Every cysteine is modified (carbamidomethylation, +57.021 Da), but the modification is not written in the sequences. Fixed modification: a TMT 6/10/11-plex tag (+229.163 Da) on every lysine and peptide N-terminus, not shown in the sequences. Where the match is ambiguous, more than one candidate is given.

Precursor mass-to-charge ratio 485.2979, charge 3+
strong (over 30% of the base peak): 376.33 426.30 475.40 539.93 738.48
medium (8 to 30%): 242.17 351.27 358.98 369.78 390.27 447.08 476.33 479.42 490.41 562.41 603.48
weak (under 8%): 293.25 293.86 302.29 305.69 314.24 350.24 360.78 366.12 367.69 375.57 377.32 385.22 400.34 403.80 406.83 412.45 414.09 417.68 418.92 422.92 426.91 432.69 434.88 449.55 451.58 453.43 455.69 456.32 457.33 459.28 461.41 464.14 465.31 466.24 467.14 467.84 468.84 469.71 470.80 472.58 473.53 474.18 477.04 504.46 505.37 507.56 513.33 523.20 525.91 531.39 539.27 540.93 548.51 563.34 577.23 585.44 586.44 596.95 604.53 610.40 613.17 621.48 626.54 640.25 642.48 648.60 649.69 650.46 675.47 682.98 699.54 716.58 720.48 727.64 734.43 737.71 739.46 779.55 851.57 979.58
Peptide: EPPGQLQVK
ID confidence: 99%
PTMs: only the fixed ones
Elemental formula: C60[13C]8H114N14[15N]2O18
Source protein: Cip1-interacting zinc finger protein (CIZ1, Q9ULV3)
Location: 272-280
Protein's organism: Homo sapiens
Neutral mass: 1452.872 Da
Residues the ladder does not order: E1-G4
Ions assigned:
| m/z | ion |
|---|---|
| 302.29 | y3++ |
| 358.98 | y4++ |
| 369.78 | b5++ |
| 376.33 | y1 |
| 377.32 | y1 M+1 |
| 426.30 | b6++ |
| 475.40 | y2 |
| 476.33 | y2 M+1 |
| 479.42 | prec-H2O+++ |
| 490.41 | b7++ |
| 539.93 | b8++ |
| 586.44 | y3-NH3 |
| 603.48 | y3 |
| 604.53 | y3 M+1 |
| 610.40 | b4 |
| 716.58 | y4 |
| 738.48 | b5 |
| 739.46 | b5 M+1 |
| 851.57 | b6 |

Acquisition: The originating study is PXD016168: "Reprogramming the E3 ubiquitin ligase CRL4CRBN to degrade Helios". The sample was taken from Homo sapiens. The sample: run type: fraction series; strain: Jurkat; material: cells; health: T-cell acute lymphoblastic leukemia cell line; time: 4 hours; tmt channels: vehicle (DMSO) x3, ALV1 1 µM, ALV2 1 µM; fraction: 20. The protease used was trypsin. Tandem mass spectra were obtained on Orbitrap Fusion Lumos by means of CID fragmentation. Expect fragment mass errors of up to 0.5 m/z.